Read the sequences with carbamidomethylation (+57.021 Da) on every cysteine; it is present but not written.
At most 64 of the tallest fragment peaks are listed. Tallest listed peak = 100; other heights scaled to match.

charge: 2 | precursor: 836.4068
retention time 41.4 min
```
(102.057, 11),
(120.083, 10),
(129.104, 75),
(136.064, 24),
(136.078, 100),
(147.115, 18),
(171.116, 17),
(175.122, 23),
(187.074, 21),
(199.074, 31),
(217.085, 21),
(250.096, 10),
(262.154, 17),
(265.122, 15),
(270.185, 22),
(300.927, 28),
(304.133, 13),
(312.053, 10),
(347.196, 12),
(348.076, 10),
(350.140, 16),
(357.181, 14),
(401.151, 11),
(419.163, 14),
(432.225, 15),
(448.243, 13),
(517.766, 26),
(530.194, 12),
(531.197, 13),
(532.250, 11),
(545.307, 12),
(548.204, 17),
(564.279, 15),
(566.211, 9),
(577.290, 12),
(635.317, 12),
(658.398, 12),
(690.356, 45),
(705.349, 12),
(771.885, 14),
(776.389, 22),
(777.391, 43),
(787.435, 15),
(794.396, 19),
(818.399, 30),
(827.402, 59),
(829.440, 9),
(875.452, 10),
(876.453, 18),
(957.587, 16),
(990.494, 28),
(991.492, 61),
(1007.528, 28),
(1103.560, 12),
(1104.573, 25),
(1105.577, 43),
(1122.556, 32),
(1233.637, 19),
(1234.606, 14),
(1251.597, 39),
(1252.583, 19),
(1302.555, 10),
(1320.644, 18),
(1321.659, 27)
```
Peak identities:
- 136.078: imm Y
- 827.402: precursor-18^2
- 690.356: y12^2
- 1251.597: y11
- 1122.556: y10
- 990.494: y9-17
- 1007.528: y9
- 175.122: y1
- 350.140: internal GYE
- 432.225: y4
- 787.435: y7
- 265.122: a2
- 771.885: y13^2
- 545.307: y5
- 658.398: y6
- 532.250: b4-18
- 102.057: a1
Proposed sequence: EYKEDGYEIIAGER
Probability: 99%
Elemental formula: C73H110N18O27
Calculated monoisotopic mass: 1670.7788 Da
Error: +12.1 ppm
Explained intensity: 34%
Backbone bonds with an ion: 10 of 13
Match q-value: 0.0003
Organism: Brochothrix thermosphacta
Neutral mass: 1670.799 Da

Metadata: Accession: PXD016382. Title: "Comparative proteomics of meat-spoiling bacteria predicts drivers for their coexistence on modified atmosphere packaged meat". Conditions of this sample: material: bacterial cells; medium: meat simulation medium; time: exponential growth phase. Digestion was done with trypsin. Note that the data were acquired on Q Exactive HF-X with HCD fragmentation.